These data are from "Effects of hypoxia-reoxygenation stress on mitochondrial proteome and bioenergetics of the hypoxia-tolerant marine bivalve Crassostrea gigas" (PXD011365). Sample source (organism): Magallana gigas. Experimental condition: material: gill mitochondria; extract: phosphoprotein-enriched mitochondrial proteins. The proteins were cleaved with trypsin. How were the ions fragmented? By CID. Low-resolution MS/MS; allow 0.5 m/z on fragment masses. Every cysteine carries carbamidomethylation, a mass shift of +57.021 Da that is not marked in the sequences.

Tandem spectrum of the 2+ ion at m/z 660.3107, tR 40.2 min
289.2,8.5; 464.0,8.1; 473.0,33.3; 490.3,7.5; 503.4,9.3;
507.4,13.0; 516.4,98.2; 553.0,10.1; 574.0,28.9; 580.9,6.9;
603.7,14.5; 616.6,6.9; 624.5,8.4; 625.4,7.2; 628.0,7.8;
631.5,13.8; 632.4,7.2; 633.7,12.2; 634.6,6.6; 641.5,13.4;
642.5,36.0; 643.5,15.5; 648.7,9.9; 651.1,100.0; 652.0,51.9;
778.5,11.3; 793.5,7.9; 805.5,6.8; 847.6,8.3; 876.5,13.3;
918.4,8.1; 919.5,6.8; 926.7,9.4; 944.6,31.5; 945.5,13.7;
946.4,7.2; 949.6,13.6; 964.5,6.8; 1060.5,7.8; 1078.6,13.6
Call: [Acetyl]-MDSPSEKENLK, 99%
Theoretical neutral mass: 1318.6075 Da
Mass error: -0.5 ppm
Backbone bonds with an ion: 7 of 10
Protein's organism: Magallana gigas
Precursor neutral mass: 1318.607 Da
Ions assigned:
651.1	parent-H2O(2+)
516.4	y9(2+)
473.0	y8(2+)
944.6	y8
574.0	y10(2+)
631.5	y5
945.5	y8 iso1
507.4	y9-H2O(2+)
503.4	y4
289.2	b2
847.6	y7
464.0	y8-H2O(2+)
1060.5	b9
632.4	y5 iso1